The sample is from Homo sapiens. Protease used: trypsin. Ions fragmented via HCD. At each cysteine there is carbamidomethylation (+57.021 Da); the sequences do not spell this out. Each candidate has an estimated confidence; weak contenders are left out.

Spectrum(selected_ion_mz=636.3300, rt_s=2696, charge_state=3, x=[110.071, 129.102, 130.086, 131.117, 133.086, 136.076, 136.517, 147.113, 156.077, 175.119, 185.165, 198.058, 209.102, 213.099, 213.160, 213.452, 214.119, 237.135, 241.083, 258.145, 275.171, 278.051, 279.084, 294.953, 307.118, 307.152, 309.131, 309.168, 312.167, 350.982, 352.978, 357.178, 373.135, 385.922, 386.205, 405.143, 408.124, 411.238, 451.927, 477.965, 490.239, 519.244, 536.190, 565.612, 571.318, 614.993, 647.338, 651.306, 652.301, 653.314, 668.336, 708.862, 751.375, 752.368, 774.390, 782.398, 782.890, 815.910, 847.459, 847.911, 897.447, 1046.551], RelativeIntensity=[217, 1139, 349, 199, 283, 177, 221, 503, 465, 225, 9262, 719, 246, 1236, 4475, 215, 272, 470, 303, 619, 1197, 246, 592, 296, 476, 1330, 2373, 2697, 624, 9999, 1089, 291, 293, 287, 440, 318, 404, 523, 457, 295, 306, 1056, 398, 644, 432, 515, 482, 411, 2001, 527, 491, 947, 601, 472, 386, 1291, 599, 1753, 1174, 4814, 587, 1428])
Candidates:
#1 LVMM[Oxidation]EQIAQSLKDEQK: more likely than not
#2 LVM[Oxidation]MEQIAQSLKDEQK: less likely
The peaks do not settle the modification site.
Organism: Homo sapiens
Assigned peaks (best match):
m/z 147.113: y(1)
m/z 275.171: y(2)
m/z 519.244: y(4)
m/z 647.338: y(5)
m/z 847.459: y(7)
m/z 1046.551: y(9)
m/z 708.862: y(12)^2
m/z 782.398: y(13)^2
m/z 847.911: y(14)^2
m/z 565.612: y(14)^3
m/z 897.447: y(15)^2
m/z 213.160: b(2)
m/z 129.102: y(1)-18
m/z 130.086: y(1)-17
m/z 258.145: y(2)-17
m/z 386.205: y(3)-18
m/z 571.318: y(10)-18^2
m/z 815.910: y(14)-64^2
m/z 185.165: a(2)
m/z 614.993: precursor-64^3
m/z 279.084: internal MM[Oxidation]
m/z 373.135: internal DEQ
m/z 405.143: internal M[Oxidation]EQ
m/z 408.124: internal MM[Oxidation]E